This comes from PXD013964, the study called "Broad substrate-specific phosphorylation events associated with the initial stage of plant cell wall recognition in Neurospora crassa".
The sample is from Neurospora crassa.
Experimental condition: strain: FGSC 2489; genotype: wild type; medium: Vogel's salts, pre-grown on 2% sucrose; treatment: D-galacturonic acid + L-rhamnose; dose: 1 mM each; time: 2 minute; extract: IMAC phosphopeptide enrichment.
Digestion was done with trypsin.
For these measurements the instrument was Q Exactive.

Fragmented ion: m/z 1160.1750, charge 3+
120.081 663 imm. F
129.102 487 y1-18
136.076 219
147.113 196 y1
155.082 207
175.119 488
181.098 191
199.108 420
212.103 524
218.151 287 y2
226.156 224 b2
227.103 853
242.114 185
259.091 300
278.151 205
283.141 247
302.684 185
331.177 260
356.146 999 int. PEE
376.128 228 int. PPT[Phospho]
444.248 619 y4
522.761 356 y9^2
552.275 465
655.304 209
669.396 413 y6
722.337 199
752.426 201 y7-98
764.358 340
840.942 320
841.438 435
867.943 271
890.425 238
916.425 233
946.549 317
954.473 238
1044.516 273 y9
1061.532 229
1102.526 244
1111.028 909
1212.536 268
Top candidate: KPALEDEDS[Phospho]DVEFQDAPEEPIPPT[Phospho]PKPEAK (tentative, 60%); alternatively anything else (tentative, 40%)
Observed mass: 3477.503 Da